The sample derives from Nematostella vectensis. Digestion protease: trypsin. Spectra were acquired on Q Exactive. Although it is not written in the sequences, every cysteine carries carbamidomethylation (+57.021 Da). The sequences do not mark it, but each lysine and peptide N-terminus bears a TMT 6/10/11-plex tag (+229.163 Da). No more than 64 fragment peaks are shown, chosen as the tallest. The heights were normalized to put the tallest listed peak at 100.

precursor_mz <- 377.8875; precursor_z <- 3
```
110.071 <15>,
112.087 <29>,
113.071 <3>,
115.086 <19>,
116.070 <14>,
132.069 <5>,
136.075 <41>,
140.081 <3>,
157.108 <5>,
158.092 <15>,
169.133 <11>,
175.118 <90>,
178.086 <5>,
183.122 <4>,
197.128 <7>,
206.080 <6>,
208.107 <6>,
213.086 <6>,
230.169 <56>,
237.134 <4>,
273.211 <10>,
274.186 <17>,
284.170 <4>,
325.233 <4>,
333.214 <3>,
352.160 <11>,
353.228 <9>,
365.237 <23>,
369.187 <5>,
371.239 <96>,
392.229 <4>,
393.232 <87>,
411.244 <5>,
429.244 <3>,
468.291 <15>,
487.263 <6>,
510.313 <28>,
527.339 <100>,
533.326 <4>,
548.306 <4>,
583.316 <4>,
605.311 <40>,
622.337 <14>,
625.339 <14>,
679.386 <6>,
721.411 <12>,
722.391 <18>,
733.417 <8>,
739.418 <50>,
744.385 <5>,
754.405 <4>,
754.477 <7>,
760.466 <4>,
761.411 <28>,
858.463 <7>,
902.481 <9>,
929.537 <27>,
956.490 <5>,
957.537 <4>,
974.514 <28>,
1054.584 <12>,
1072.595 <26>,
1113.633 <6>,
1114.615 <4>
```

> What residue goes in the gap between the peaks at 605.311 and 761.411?
The step is 156.100; arginine (R) has residue mass 156.101 and matches it.

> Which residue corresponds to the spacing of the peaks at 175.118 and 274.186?
Here the gap is 99.068, a match for valine (V) with its residue mass of 99.068.

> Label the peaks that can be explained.
112.087 (R-NH3 immonium); 136.075 (Y immonium); 157.108 (y1-H2O+); 158.092 (y1-NH3+); 169.133 (internal PV-CO); 175.118 (y1+); 197.128 (internal PV); 213.086 (internal PD); 230.169 (intact tag); 274.186 (y2+); 353.228 (y3-H2O+); 365.237 (a1+); 369.187 (internal PDR); 371.239 (y3+); 393.232 (b1+); 510.313 (y4-NH3+); 527.339 (y4+); 605.311 (b3+); 625.339 (y5-NH3+); 721.411 (y6-H2O+); 722.391 (y6-NH3+); 733.417 (a4+); 739.418 (y6+); 744.385 (b4-NH3+); 761.411 (b4+); 858.463 (b5+); 929.537 (a6+); 957.537 (b6+)

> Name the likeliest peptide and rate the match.
1. YPDRPVR 98%

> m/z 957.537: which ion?
m/z 957.537 = b6+; the first 6 residues (YPDRPV), charge 1+.

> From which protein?
Bactericidal permeability-increasing protein (NEMVEDRAFT_v1g170435, A7SGM5), residues 328 to 334; the same sequence is also encoded elsewhere (other genes: 1).

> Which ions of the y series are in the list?
y1, y2, y3, y4 and y6.